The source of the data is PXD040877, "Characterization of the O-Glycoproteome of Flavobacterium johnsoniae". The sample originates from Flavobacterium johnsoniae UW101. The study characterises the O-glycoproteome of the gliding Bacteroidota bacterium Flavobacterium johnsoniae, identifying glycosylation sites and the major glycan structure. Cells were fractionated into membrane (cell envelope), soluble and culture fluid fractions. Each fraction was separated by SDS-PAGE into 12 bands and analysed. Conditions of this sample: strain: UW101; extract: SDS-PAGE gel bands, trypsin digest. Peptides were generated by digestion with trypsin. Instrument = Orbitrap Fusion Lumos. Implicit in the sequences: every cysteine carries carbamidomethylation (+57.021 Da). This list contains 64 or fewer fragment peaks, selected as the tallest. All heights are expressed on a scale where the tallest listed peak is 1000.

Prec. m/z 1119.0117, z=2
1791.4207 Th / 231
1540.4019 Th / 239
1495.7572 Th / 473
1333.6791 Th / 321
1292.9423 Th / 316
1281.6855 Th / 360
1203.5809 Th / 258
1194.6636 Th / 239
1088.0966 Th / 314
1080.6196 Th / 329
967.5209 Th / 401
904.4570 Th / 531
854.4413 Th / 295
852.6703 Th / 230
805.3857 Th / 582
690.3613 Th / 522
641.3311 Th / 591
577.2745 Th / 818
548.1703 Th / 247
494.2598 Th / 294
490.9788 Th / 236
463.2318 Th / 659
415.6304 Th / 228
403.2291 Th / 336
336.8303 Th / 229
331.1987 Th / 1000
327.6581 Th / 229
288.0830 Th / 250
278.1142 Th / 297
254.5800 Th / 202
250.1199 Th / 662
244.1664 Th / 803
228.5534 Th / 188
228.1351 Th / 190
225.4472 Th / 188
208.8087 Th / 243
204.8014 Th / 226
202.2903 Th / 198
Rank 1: NYGDDIM[+15.9949]MSNLLNVFYSPK (possible, 60%) / NYGDDIMM[+15.9949]SNLLNVFYSPK (unlikely, 35%)
The peaks do not settle the modification site.
Protein: DUF6443 domain-containing protein (Fjoh_2668, A5FGI4); Position in protein: 1710-1728
Matched peaks, taking the likeliest candidate: y2 (244.1664) | a2 (250.1199) | b2 (278.1142) | internal GDD (288.0830) | y3 (331.1987) | y4 (494.2598) | y5 (641.3311) | y7 (854.4413) | y8 (967.5209) | y9 (1080.6196) | y10 (1194.6636) | y11 (1281.6855) | y13-CH4SO (1495.7572)